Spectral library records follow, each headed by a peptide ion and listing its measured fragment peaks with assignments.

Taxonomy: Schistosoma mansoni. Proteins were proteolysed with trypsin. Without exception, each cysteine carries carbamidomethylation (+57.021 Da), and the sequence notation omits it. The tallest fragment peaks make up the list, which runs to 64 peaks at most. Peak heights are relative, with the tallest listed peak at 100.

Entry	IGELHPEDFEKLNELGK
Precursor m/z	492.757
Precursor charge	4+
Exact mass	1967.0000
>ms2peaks
136.075 = 31.8
141.066 = 12.8
147.113 = 28.9 (y1)
159.077 = 13.8
166.061 = 8.5
173.129 = 16.0
175.119 = 32.6
187.071 = 23.4
187.108 = 19.6 (y2-NH3)
198.274 = 9.7
198.285 = 9.8
199.108 = 16.6
201.123 = 22.0
204.134 = 44.5 (y2)
215.139 = 8.8
223.156 = 13.2
227.103 = 10.9
228.135 = 6.5
234.124 = 17.2
235.120 = 6.0
240.135 = 7.0
244.093 = 6.4
246.156 = 29.9
251.150 = 36.3
266.150 = 6.8
272.172 = 22.5
294.144 = 9.3
300.156 = 14.5 (b3)
312.155 = 32.3
317.218 = 27.5 (y3)
342.131 = 21.0 (PED internal)
357.177 = 15.1 (LNE internal)
371.240 = 16.3
375.199 = 33.9
383.193 = 7.9
398.222 = 12.2
398.257 = 9.1
409.220 = 46.7
437.215 = 52.6 (GELH internal)
446.263 = 6.9 (y4)
488.282 = 65.6
560.307 = 30.8 (y5)
603.309 = 100.0
618.242 = 14.9 (PEDFE internal)
673.388 = 58.8 (y6)
674.341 = 47.4
725.337 = 5.8
777.181 = 5.5
778.333 = 29.5
801.482 = 18.7 (y7)
818.286 = 5.5
841.410 = 6.4
925.413 = 11.3
1054.449 = 25.4
1192.609 = 10.9 (y10)
1193.627 = 7.7
1229.425 = 6.8
1322.667 = 9.8
1373.740 = 7.5
1418.712 = 10.0 (y12)
1592.873 = 34.2
1593.133 = 14.6
1727.455 = 7.4
1787.114 = 9.0
Confidence: 0.99

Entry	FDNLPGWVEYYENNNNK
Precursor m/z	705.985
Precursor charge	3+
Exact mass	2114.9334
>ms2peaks
147.113 = 52.2 (y1)
159.092 = 98.4 (Imm-W)
169.133 = 12.7
171.113 = 11.7
173.128 = 12.9
174.665 = 14.7
175.119 = 72.1
178.065 = 12.4
183.112 = 14.8
187.108 = 26.5
200.142 = 13.2
201.124 = 53.9
221.129 = 12.5
225.123 = 11.3
226.155 = 14.1
228.111 = 11.5
228.134 = 17.0
240.098 = 17.5
249.124 = 20.8
261.158 = 14.7 (y2)
263.102 = 27.1 (b2)
268.166 = 26.9 (LPG internal)
270.145 = 16.4
272.176 = 21.4
284.926 = 12.5
299.140 = 24.0
301.941 = 12.0
333.838 = 13.8
341.161 = 68.2 (PGW internal)
377.120 = 13.8
377.145 = 38.7 (b3)
382.463 = 14.4
382.494 = 19.1
392.977 = 20.9
393.006 = 27.4
426.693 = 14.3
451.229 = 14.0
454.214 = 28.0
462.235 = 15.8
472.214 = 16.3 (b4-H2O)
529.005 = 14.8
563.266 = 15.4
603.288 = 18.8 (y5)
618.836 = 14.0
629.326 = 15.8
719.352 = 29.7
732.327 = 60.3 (y6)
737.368 = 19.5
830.380 = 30.3 (b7)
846.396 = 16.1
847.417 = 17.9
877.463 = 26.6
895.392 = 40.4 (y7)
1023.425 = 19.9
1024.529 = 33.1
1058.452 = 35.5 (y8)
1125.590 = 21.6
1211.021 = 30.2
1334.955 = 22.6
1455.549 = 23.9
1488.896 = 22.7
1571.883 = 57.7
1572.137 = 100.0
1827.739 = 32.7
Confidence: 0.99

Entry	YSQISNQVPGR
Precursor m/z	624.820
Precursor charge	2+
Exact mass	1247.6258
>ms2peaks
87.056 = 2.8 (Imm-N)
88.993 = 3.1
101.071 = 53.4 (Imm-Q)
110.072 = 6.1
112.633 = 3.0
120.081 = 4.6
129.102 = 14.1
130.086 = 3.0
136.076 = 44.2 (Imm-Y)
140.467 = 2.7
147.113 = 9.8
170.615 = 2.4
173.128 = 2.6 (IS-CO internal)
175.119 = 21.6 (y1)
177.523 = 2.3
197.129 = 4.6 (VP internal)
199.166 = 6.8
199.179 = 8.2
199.189 = 2.6
201.123 = 5.1 (IS internal)
203.084 = 3.6
216.098 = 12.0 (SQ internal)
223.108 = 6.3 (a2)
251.103 = 4.6 (b2)
258.145 = 4.5
312.167 = 3.3 (y3-NH3)
329.193 = 56.0 (y3)
332.159 = 3.5
361.151 = 12.3 (b3-H2O)
379.160 = 6.6 (b3)
383.481 = 3.6
403.511 = 7.6
403.539 = 8.2
424.229 = 4.0
428.263 = 8.8 (y4)
523.462 = 4.7
557.412 = 4.2
607.299 = 8.4
670.366 = 16.6 (y6)
757.394 = 100.0 (y7)
826.330 = 5.4
841.697 = 5.1
870.478 = 30.5 (y8)
981.307 = 5.8
1043.076 = 5.9
1085.569 = 6.7 (y10)
1166.376 = 6.4
1210.658 = 6.0
Confidence: 0.99